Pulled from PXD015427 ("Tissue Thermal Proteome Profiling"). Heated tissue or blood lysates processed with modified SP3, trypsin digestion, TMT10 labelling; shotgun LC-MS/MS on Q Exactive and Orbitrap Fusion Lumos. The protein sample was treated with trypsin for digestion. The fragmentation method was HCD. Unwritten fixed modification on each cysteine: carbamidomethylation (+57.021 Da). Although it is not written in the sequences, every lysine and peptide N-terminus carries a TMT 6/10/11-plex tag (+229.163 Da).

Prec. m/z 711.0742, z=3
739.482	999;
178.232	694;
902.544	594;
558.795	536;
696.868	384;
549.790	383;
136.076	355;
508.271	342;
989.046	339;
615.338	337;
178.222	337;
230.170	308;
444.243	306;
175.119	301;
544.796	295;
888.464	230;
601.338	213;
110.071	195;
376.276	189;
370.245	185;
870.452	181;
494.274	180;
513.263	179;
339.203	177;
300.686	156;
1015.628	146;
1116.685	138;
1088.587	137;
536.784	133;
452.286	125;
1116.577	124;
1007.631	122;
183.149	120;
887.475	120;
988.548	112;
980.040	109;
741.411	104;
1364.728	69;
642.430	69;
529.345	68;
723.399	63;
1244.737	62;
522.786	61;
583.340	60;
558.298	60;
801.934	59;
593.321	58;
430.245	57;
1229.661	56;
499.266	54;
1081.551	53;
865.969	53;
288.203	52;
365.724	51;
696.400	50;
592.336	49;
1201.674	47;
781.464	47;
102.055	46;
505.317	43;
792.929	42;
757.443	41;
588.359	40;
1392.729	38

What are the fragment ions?
739.482 = y6, 902.544 = y7, 558.795 = b8 2+, 696.868 = b10 2+, 549.790 = b8-H2O 2+, 136.076 = imm. Y, 508.271 = b7 2+, 615.338 = b9 2+, 230.170 = whole tag, 444.243 = b6 2+, 175.119 = y1, 370.245 = y6 2+, 870.452 = b6-NH3, 339.203 = int(PIQ), 300.686 = b3 2+, 1015.628 = y8, 1116.685 = y9, 1088.587 = a8, 452.286 = int(PIQI), 1116.577 = b8, 887.475 = b6, 741.411 = b5-NH3, 1364.728 = a10, 642.430 = y5, 529.345 = y4, 1244.737 = y10, 583.340 = b3-NH3, 801.934 = b12 2+, 1229.661 = b9, 499.266 = b7-H2O 2+, 865.969 = b13 2+, 288.203 = y2, 1201.674 = a9, 102.055 = imm. E, 792.929 = b12-H2O 2+, 1392.729 = b10

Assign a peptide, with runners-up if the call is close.
- VRDGTEQTIYPIQIIR [confident]

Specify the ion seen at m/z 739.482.
m/z 739.482 is labelled y6, which refers to the last 6 residues (PIQIIR), charge 1+.

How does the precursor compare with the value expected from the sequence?
Using the theoretical m/z of 711.0739, one obtains an error of +0.4 ppm.

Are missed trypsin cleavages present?
1 (after R2).

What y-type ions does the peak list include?
y1, y2, y4, y5, y6, y7, y8, y9 and y10.